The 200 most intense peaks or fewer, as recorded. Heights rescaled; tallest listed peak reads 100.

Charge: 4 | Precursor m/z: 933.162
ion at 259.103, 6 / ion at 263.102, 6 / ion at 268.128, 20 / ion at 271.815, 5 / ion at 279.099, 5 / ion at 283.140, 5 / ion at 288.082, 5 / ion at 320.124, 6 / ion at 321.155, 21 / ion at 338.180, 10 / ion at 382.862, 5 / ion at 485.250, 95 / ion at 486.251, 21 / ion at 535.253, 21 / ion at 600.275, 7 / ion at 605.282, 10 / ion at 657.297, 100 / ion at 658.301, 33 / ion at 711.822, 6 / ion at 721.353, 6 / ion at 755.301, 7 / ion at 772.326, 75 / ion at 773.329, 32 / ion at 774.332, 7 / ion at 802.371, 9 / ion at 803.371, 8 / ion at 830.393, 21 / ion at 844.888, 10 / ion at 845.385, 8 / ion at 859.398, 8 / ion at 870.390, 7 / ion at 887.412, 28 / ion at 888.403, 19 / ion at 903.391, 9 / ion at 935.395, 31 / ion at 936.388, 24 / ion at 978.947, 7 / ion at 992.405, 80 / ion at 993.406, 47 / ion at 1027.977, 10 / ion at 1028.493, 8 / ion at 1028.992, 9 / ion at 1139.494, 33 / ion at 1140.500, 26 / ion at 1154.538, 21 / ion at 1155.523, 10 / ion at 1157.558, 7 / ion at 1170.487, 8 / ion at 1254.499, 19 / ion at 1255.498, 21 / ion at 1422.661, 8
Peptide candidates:
* GPQGHQGPAGPP(+15.99)GP(+15.99)P(+15.99)GPPGP(+15.99)PGVSGGGYDFGYDGDFYR, probability 0.10
* GPQGHQGPAGP(+15.99)PGPP(+15.99)GPP(+15.99)GP(+15.99)PGVSGGGYDFGYDGDFYR, probability 0.10
* GPQGHQGPAGP(+15.99)PGP(+15.99)P(+15.99)GPPGPP(+15.99)GVSGGGYDFGYDGDFYR, probability 0.10
The doubt is over which residue is modified.
Precursor neutral mass: 3728.619 Da
Peaks accounted for for the first candidate: y2 +YR = 338.180; y3 +F = 485.250; y4 +D = 600.275; y5 +G = 657.297; y6 +D = 772.326; y7 +Y = 935.395; y8 +G = 992.405; y9 +F = 1139.494; y10 +D = 1254.499; b3 +GPQ = 283.140; b6 +GHQ = 605.282; b9 +GPA = 830.393; b10 +G = 887.412; b13 +PP(+15.99)G = 1154.538; b19++ = 844.888; b23++ = 1027.977; y2-NH3 = 321.155; y6-NH3 = 755.301; b10-NH3 = 870.390; int(SGGG) = 259.103; int(DF) = 263.102; int(GPP(+15.99)) = 268.128; int(YD) = 279.099; int(DGD) = 288.082; int(DFG) = 320.124; int(P(+15.99)P(+15.99)GPPG) = 535.253; y3 isotope = 486.251; y5 isotope = 658.301; y6 isotope = 773.329; y6 2nd isotope = 774.332; b19++ isotope = 845.385; y8 isotope = 993.406; y9 isotope = 1140.500; y10 isotope = 1255.498

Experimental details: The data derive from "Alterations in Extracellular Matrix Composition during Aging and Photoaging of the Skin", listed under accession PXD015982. Organism: Homo sapiens. Sample conditions: material: skin, forearm (sun-exposed); extract: insoluble ECM fraction (CNBr digest). Protein digestion was performed with trypsin. The instrument used was LTQ Orbitrap Velos.